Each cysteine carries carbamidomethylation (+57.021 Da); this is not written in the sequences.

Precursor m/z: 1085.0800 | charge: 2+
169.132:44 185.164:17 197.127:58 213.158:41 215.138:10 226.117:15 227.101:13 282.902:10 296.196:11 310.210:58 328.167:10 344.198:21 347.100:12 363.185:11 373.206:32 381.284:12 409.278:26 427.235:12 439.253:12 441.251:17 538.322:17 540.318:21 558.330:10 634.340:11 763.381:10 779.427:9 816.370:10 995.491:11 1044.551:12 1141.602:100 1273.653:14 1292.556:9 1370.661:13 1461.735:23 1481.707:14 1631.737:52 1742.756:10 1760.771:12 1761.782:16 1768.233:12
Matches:
  VLMLTLQNDPPALETGITDK: fairly confident
PTMs: none | Elemental formula: C95H161N23O32S | Share of listed intensity explained: 38% | Bonds covered: 9 of 19 | Order not fixed by the main ion series: V1-L2, L4-T5, L6-Q7, N8-D9, P11-L13, T15-I17, T18-K20
Explained peaks: {"185.164": "a2", "213.158": "b2", "344.198": "b3", "363.185": "y3", "373.206": "internal TGIT", "540.318": "b5-18", "558.330": "b5", "634.340": "y6", "763.381": "y7", "1044.551": "y10", "1141.602": "y11", "1370.661": "y13", "1481.707": "y14-17"}

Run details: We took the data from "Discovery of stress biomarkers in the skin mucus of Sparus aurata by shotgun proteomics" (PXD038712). Source organism: Sparus aurata. Sample details: material: skin mucus; treatment: repeated net-handling. The peptides result from digestion with trypsin. Spectra from Q Exactive.